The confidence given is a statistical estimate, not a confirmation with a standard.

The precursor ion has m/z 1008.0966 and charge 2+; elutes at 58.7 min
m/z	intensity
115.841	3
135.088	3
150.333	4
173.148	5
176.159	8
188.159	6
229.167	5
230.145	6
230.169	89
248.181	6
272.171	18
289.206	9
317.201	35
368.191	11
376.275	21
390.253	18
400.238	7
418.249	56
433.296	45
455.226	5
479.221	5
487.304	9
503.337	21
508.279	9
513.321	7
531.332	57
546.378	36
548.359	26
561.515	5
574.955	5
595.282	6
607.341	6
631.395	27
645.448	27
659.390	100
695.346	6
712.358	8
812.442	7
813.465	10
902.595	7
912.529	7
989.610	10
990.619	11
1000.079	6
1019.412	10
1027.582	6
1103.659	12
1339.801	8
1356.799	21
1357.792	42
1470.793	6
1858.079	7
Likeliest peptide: (tmt)-STLQPGVNSGTVVLGK(tmt)
Probability correct: 0.99
Chemical formula: C83[13C]8H157N21[15N]2O27 | Mass error: -2.1 ppm | Bond coverage: 11 of 15 | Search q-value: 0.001 | Protein's organism: Mus musculus | Observed mass: 2014.179 Da | Cleavage: one end was not made by the enzyme | Residues whose order the peaks leave open: P5-G6, S9-V12
Assigned peaks:
- cleaved tag, 230.17
- a1, 289.21
- b1, 317.20
- int. PGVN, 368.19
- y1, 376.28
- a2, 390.25
- b2-H2O, 400.24
- b2, 418.25
- y2, 433.30
- int. PGVNS, 455.23
- a3, 503.34
- b3-H2O, 513.32
- b3, 531.33
- y3, 546.38
- a4, 631.40
- y4, 645.45
- b4, 659.39
- b6, 813.47
- b7, 912.53
- y8, 989.61
- y8 isotope, 990.62
- y9, 1103.66
- y12, 1356.80

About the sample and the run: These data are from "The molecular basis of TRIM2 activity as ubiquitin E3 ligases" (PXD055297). The study covers Homo sapiens and Mus musculus. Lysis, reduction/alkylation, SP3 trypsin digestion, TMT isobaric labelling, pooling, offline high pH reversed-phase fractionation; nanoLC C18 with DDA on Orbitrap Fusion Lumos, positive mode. Recorded for this sample: method: TMT isobaric labelling, high pH reversed-phase fractionation, nanoLC-MS/MS DDA; fraction: fraction 3. Digested with trypsin. These are HCD spectra.